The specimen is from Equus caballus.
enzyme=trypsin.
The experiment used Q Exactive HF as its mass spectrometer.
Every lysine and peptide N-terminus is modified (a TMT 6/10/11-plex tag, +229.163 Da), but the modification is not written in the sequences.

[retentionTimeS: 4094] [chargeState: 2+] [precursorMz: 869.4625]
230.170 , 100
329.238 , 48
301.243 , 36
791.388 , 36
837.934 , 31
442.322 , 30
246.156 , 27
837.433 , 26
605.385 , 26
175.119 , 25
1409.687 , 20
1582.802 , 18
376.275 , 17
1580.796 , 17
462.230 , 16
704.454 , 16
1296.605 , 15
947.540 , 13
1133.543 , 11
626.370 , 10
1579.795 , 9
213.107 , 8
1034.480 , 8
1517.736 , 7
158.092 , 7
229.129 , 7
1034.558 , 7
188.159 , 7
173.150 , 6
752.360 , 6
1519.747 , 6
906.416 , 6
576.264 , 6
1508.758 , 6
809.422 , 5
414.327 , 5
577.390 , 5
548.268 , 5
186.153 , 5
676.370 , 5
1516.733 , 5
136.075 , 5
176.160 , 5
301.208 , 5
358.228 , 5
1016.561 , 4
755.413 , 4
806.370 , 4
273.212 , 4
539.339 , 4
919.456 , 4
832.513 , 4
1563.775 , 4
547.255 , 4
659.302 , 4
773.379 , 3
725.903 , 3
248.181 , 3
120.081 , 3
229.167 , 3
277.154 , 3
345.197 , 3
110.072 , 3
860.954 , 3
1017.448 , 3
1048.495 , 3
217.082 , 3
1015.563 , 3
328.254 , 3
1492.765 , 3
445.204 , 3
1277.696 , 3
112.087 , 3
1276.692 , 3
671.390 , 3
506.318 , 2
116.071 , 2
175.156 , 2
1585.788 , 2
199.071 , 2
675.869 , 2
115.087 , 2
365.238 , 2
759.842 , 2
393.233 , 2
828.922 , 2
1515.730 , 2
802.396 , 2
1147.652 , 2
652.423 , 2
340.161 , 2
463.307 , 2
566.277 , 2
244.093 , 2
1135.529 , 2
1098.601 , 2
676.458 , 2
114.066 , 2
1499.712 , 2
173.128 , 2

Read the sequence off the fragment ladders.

The precursor sits at m/z 869.4625 with charge 2+, so the neutral mass is 1736.910 Da.

y ions: C-terminus first, starting mass water plus a proton (19.018):
y1 175.119: +156.101 = R
y2 246.156: +71.037 = A
y4 462.230: +216.074 = possibly C + L/I, or D + T, or E + S (order not shown)
y(n) 791.388: +329.158 = a gap (residues unknown)
y(n) 906.416: +115.028 = D
y(n) 1034.480: +128.064 = Q
y(n) 1133.543: +99.063 = V
y(n) 1296.605: +163.062 = Y
y(n) 1409.687: +113.082 = L/I
Last y ion to whole peptide (MH+): 328.23 = V with the terminal +229.16

b-ion series, N-terminus onward, starting at 1.007 (a proton):
b1 329.238: +328.231 = V with the terminal +229.16
b2 442.322: +113.084 = L/I
b3 605.385: +163.063 = Y
b4 704.454: +99.069 = V
b5 832.513: +128.059 = Q
b6 947.540: +115.027 = D
b8 1147.652: +200.112 = possibly L/I + S, or T + V (order not shown)
b9 1276.692: +129.040 = E
b11 1492.765: +216.073 = possibly D + T, or E + S (order not shown)
Remainder from the last b ion to MH+ minus water: 227.14 = possibly A + R, or L/I + N, or Q + V (order not shown)

These steps get as far as VLYVQD<200.112>E<216.073>AR, leaving the gaps open. I and L are not distinguished.

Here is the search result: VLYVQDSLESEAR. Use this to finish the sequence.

SL accounts for the 200.112 gap (calc. 200.116).
SE accounts for the 216.073 gap (calc. 216.075).
The peptide's calculated mass is 1736.915 Da.

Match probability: 0.99
Peak annotations: 112.087 [imm(R-NH3)], 136.075 [imm(Y)], 158.092 [y(1)-NH3], 175.119 [y(1)], 199.071 [internal ES-H2O], 217.082 [internal ES], 229.129 [y(2)-NH3], 230.170 [tag ion], 244.093 [internal QD], 246.156 [y(2)], 277.154 [internal LY], 301.243 [a(1)], 329.238 [b(1)], 414.327 [a(2)], 442.322 [b(2)], 445.204 [y(4)-NH3], 462.230 [y(4)], 577.390 [a(3)], 605.385 [b(3)], 676.458 [a(4)], 704.454 [b(4)], 773.379 [y(7)-H2O], 791.388 [y(7)], 832.513 [b(5)], 860.954 [p-NH3^2], 906.416 [y(8)], 947.540 [b(6)], 1016.561 [b(7)-H2O], 1017.448 [y(9)-NH3], 1034.480 [y(9)], 1133.543 [y(10)], 1147.652 [b(8)], 1276.692 [b(9)], 1277.696 [b(9) 13C], 1296.605 [y(11)], 1409.687 [y(12)], 1492.765 [b(11)]